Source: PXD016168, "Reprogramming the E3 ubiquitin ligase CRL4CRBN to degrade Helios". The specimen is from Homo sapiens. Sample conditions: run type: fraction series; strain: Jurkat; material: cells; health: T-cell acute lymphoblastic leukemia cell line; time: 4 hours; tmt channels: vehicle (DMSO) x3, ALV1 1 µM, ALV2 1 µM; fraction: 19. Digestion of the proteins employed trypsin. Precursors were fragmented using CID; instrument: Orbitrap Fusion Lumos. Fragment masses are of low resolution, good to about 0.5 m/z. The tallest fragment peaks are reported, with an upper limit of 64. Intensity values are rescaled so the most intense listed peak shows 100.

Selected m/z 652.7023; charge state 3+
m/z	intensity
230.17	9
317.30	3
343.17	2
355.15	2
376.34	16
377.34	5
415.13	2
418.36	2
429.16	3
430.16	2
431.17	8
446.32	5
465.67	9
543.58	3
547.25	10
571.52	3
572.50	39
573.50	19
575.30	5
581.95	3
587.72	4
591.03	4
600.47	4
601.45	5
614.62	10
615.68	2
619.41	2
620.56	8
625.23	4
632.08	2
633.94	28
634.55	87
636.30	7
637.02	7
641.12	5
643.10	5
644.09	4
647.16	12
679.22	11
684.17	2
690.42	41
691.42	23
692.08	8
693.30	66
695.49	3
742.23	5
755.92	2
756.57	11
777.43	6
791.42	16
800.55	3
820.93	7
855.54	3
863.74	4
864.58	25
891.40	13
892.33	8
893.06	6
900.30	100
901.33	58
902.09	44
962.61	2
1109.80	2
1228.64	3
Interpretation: (+229.16)-SEEDSSYK(+229.16)PVK(+229.16)
P(correct): 99%
Modified residues: a TMT 6/10/11-plex tag on the N-terminus, a TMT 6/10/11-plex tag on K8 and a TMT 6/10/11-plex tag on K11
Chemical formula: C78[13C]12H145N16[15N]3O28
Bonds covered: 9 of 10
Protein match: Nipped-B-like protein (NIPBL, Q6KC79)
Residues the ladder does not order: P9-V10
Ion assignments:
b1 317.30
y1 376.34
y1 isotope 377.34
a2 418.36
b2 446.32
y4++ 465.67
y5++ or a3 547.25
y3 572.50
y3 isotope 573.50
b3 575.30
y7++ 633.94
p-H2O+++ 647.16
b4 690.42
b8++ 693.30
y9++ 755.92
b5 777.43
b6 864.58